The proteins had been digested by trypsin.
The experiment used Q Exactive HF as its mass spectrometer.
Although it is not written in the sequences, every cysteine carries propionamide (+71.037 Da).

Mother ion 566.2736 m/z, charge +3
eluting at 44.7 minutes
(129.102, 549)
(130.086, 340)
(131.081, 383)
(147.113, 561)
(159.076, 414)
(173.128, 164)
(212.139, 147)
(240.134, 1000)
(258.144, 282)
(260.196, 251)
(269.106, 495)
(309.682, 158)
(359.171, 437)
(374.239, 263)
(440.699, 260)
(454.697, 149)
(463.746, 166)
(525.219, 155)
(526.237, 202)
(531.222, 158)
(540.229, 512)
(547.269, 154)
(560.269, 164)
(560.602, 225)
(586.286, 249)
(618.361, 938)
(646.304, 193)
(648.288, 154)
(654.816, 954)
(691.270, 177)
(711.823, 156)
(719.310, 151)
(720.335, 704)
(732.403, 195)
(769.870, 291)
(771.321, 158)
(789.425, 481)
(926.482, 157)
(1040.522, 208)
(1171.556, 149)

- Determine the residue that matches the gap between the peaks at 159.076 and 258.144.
  The difference is 99.068, which corresponds to valine (V), residue mass 99.068.

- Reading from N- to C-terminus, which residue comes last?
  Lysine, K.

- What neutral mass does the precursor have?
  Taking the proton mass 1.00728 off the m/z and then multiplying by 3 gives 1695.799 Da.

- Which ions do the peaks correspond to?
  - 147.11: y1+ +K
- 260.20: y2+ +L
- 374.24: y3+ +N
- 618.36: y5+ +PF
- 309.68: y5++
- 732.40: y6+ +N
- 789.43: y7+ +G
- 926.48: y8+ +H
- 463.75: y8++
- 1040.52: y9+ +N
- 1171.56: y10+ +M
- 586.29: y10++
- 654.82: y11++ +H
- 720.34: y12++ +M
- 769.87: y13++ +V
- 547.27: y14+++ +T
- 159.08: b2+ +GT
- 258.14: b3+ +V
- 771.32: b7+
- 454.70: b8++ +H
- 540.23: b10++ +GN
- 719.31: b13++ +PFN
- 129.10: y1-H2O+
- 130.09: y1-NH3+
- 646.30: y11-NH3++
- 711.82: y12-NH3++
- 240.13: b3-H2O+
- 531.22: b10-H2O++
- 131.08: a2+
- 560.27: p-H2O+++
- 560.60: p-NH3+++
- 269.11: int(MH)
- 359.17: int(NPF)

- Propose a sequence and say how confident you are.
  GTVMHMNHGNPFNLK
Chance of being right: 0.99